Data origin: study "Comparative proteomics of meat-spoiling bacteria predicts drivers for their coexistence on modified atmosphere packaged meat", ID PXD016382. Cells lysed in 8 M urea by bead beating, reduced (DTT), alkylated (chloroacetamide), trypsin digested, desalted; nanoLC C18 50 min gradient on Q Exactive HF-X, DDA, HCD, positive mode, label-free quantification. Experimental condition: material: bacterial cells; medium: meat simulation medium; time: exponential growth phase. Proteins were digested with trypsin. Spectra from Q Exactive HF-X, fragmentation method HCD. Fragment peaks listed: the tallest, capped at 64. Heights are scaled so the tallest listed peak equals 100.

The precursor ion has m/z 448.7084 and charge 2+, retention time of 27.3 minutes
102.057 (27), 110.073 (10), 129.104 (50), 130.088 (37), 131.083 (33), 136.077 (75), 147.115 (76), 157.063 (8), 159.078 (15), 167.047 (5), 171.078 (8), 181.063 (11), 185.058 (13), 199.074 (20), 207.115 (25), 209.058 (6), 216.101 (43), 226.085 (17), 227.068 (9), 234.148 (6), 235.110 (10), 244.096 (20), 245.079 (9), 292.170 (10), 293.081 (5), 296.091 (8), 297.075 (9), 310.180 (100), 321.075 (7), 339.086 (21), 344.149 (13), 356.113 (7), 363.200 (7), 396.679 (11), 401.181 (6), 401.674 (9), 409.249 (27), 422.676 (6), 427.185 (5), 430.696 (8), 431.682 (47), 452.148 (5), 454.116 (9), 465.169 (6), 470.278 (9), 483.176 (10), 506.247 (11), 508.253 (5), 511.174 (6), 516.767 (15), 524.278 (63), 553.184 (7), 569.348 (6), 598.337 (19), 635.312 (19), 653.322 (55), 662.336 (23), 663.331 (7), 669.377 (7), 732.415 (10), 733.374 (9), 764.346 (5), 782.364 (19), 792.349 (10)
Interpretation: NEEDVYK
Conf.: very strong
Other possibilities: none in contention
PTMs: none; Formula: C38H57N9O16; Mass error: +11.1 ppm; Matched intensity: 57%; Bond coverage: 6 of 6; Neutral mass: 895.402 Da; Cleavage: one end was not made by the enzyme; Residues whose order the peaks leave open: none
Matched peaks: 102.057 [immonium E], 129.104 [y1-H2O], 130.088 [y1-NH3], 136.077 [immonium Y], 147.115 [y1], 216.101 [a2], 226.085 [b2-H2O], 227.068 [b2-NH3], 244.096 [b2], 245.079 [internal ED], 292.170 [y2-H2O], 310.180 [y2], 344.149 [internal EDV], 356.113 [b3-NH3], 409.249 [y3], 524.278 [y4], 635.312 [y5-H2O], 653.322 [y5], 782.364 [y6]